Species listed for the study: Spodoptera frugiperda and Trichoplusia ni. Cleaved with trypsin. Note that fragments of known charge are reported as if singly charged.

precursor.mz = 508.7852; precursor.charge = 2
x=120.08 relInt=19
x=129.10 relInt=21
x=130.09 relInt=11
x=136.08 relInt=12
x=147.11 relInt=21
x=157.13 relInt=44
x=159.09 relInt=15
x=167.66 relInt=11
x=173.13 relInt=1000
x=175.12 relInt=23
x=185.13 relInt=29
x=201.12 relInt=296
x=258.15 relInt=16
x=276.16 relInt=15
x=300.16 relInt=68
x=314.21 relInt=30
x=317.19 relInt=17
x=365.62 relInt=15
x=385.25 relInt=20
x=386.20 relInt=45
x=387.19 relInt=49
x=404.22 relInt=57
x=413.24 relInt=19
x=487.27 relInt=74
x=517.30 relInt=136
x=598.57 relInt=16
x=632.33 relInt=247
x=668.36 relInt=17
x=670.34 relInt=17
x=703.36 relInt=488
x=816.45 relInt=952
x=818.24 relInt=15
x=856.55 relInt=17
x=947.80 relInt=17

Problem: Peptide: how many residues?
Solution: 9 residues in total.

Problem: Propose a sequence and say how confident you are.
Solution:
- SILADLQEK: secure, 99%

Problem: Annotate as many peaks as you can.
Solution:
| m/z | ion |
|---|---|
| 173.13 | a2 |
| 816.45 | y7 |
| 703.36 | y6 |
| 201.12 | b2 |
| 632.33 | y5 |
| 517.30 | y4 |
| 300.16 | int(LAD) |
| 404.22 | y3 |
| 387.19 | y3-NH3 |
| 386.20 | y3-H2O |
| 157.13 | int(LA-CO) |
| 314.21 | b3 |
| 185.13 | int(LA) |
| 147.11 | y1 |
| 129.10 | y1-H2O |
| 385.25 | b4 |
| 258.15 | y2-H2O |
| 276.16 | y2 |
| 130.09 | y1-NH3 |